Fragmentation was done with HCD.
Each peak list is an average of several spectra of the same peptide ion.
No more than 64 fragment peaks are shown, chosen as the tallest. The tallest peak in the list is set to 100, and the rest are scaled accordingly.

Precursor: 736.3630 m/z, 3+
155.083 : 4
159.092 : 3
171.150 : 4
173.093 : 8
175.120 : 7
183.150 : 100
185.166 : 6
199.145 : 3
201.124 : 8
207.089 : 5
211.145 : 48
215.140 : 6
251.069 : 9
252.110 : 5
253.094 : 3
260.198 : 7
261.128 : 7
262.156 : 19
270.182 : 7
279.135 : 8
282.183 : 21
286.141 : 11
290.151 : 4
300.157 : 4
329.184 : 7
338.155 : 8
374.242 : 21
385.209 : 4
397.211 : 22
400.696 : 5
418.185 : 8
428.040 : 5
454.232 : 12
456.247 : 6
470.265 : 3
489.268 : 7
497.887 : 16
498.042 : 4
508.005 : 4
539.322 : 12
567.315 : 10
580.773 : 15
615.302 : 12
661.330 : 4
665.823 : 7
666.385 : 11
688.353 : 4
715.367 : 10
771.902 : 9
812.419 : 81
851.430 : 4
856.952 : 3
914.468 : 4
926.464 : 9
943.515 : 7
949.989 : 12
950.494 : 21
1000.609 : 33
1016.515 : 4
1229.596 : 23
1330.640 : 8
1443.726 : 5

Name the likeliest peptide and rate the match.
PLADGIVITPS[Phospho]HNPPEDGGIK
Confidence in the match: strong, 95%

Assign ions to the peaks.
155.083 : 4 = unassigned
159.092 : 3 = unassigned
171.150 : 4 = unassigned
173.093 : 8 = unassigned
175.120 : 7 = unassigned
183.150 : 100 = a2
185.166 : 6 = unassigned
199.145 : 3 = unassigned
201.124 : 8 = unassigned
207.089 : 5 = unassigned
211.145 : 48 = b2
215.140 : 6 = internal-IT
251.069 : 9 = unassigned
252.110 : 5 = internal-HN
253.094 : 3 = unassigned
260.198 : 7 = y2
261.128 : 7 = unassigned
262.156 : 19 = unassigned
270.182 : 7 = internal-GIV
279.135 : 8 = unassigned
282.183 : 21 = b3
286.141 : 11 = internal-DGI
290.151 : 4 = unassigned
300.157 : 4 = internal-LAD
329.184 : 7 = unassigned
338.155 : 8 = unassigned
374.242 : 21 = y4
385.209 : 4 = internal-DGIV
397.211 : 22 = b4
400.696 : 5 = unassigned
418.185 : 8 = unassigned
428.040 : 5 = unassigned
454.232 : 12 = b5
456.247 : 6 = unassigned
470.265 : 3 = unassigned
489.268 : 7 = y5
497.887 : 16 = unassigned
498.042 : 4 = unassigned
508.005 : 4 = unassigned
539.322 : 12 = a6
567.315 : 10 = b6
580.773 : 15 = unassigned
615.302 : 12 = y12-H3PO4(2+)
661.330 : 4 = unassigned
665.823 : 7 = y13-H3PO4(2+)
666.385 : 11 = b7
688.353 : 4 = unassigned
715.367 : 10 = y7
771.902 : 9 = y15-H3PO4(2+)
812.419 : 81 = y8
851.430 : 4 = unassigned
856.952 : 3 = y17-H3PO4(2+)
914.468 : 4 = y18-H3PO4(2+)
926.464 : 9 = y9
943.515 : 7 = unassigned
949.989 : 12 = y19-H3PO4(2+)
950.494 : 21 = y19-H3PO4(2+)+i
1000.609 : 33 = unassigned
1016.515 : 4 = unassigned
1229.596 : 23 = y12-H3PO4
1330.640 : 8 = y13-H3PO4
1443.726 : 5 = y14-H3PO4

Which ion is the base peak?
That's a2 at m/z 183.150, in other words the first 2 residues (PL), charge 1+, minus CO.

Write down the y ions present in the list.
y2, y4, y5, y7, y8 and y9.